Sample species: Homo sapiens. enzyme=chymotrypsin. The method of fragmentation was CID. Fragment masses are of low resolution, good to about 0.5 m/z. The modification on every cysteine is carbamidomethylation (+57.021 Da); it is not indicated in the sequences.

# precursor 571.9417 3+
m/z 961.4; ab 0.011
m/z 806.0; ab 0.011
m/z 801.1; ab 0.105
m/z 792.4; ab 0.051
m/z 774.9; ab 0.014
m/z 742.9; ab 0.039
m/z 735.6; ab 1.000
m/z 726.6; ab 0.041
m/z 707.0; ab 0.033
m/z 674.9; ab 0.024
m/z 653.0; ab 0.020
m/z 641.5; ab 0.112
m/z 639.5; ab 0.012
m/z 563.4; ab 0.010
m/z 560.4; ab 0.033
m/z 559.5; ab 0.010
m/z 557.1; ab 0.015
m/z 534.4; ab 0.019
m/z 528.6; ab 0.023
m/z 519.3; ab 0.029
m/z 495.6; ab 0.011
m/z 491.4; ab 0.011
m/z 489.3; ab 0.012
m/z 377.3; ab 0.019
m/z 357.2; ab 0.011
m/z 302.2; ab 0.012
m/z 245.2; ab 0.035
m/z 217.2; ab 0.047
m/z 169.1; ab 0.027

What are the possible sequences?
LMGMGNEIDLHTVHF
Assignment confidence: 99%
Other candidates: none close

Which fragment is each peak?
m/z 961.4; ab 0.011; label b(9)+
m/z 806.0; ab 0.011; label unassigned
m/z 801.1; ab 0.105; label y(14)++
m/z 792.4; ab 0.051; label unassigned
m/z 774.9; ab 0.014; label unassigned
m/z 742.9; ab 0.039; label unassigned
m/z 735.6; ab 1.000; label y(13)++
m/z 726.6; ab 0.041; label unassigned
m/z 707.0; ab 0.033; label unassigned
m/z 674.9; ab 0.024; label unassigned
m/z 653.0; ab 0.020; label unassigned
m/z 641.5; ab 0.112; label y(11)++
m/z 639.5; ab 0.012; label unassigned
m/z 563.4; ab 0.010; label unassigned
m/z 560.4; ab 0.033; label unassigned
m/z 559.5; ab 0.010; label unassigned
m/z 557.1; ab 0.015; label unassigned
m/z 534.4; ab 0.019; label unassigned
m/z 528.6; ab 0.023; label unassigned
m/z 519.3; ab 0.029; label unassigned
m/z 495.6; ab 0.011; label unassigned
m/z 491.4; ab 0.011; label unassigned
m/z 489.3; ab 0.012; label unassigned
m/z 377.3; ab 0.019; label unassigned
m/z 357.2; ab 0.011; label unassigned
m/z 302.2; ab 0.012; label unassigned
m/z 245.2; ab 0.035; label b(2)+
m/z 217.2; ab 0.047; label unassigned
m/z 169.1; ab 0.027; label unassigned

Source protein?
Ceruloplasmin (CP, P00450), residues 984 to 998.

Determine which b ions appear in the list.
b2 and b9.

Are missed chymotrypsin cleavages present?
2 found, after L1 and L10.

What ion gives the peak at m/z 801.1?
m/z 801.1 represents y(14)++, namely the last 14 residues (MGMGNEIDLHTVHF), charge 2+.